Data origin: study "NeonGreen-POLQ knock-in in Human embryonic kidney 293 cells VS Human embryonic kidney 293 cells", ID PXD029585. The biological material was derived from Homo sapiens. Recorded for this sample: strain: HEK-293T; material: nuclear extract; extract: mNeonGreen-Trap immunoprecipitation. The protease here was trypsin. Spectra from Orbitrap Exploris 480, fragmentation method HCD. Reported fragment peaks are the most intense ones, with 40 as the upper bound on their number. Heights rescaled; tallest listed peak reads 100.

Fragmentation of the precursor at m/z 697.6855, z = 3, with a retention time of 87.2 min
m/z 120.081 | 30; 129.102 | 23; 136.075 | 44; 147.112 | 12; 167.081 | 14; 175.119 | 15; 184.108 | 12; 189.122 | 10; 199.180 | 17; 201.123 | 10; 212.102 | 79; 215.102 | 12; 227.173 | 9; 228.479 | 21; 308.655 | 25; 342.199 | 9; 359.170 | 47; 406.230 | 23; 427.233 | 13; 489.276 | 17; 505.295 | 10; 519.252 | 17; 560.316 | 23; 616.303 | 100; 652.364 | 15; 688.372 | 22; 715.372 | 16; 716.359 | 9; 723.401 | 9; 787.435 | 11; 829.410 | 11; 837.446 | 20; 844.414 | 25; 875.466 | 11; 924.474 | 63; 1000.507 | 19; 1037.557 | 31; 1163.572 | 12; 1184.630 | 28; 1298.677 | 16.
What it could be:
  LLDMADVAVYGVEVPGTEGR | high
Mods: none
Monoisotopic mass: 2090.0354 Da
Error: -0.4 ppm
Bonds covered: 10 of 19
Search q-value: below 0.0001
From protein: Long-chain fatty acid transport protein 4 (SLC27A4, Q6P1M0)
Organism: Homo sapiens
Neutral mass: 2090.035 Da
Order not fixed by the main ion series: M4-A8, G11-V12, G16-G19
Marked peaks:
136.08,imm. Y
175.12,y1
199.18,a2
227.17,b2
308.66,y6^2
342.20,b3
519.25,y5
616.30,y6
715.37,y7
829.41,b8
844.41,y8
1000.51,y10
1163.57,y11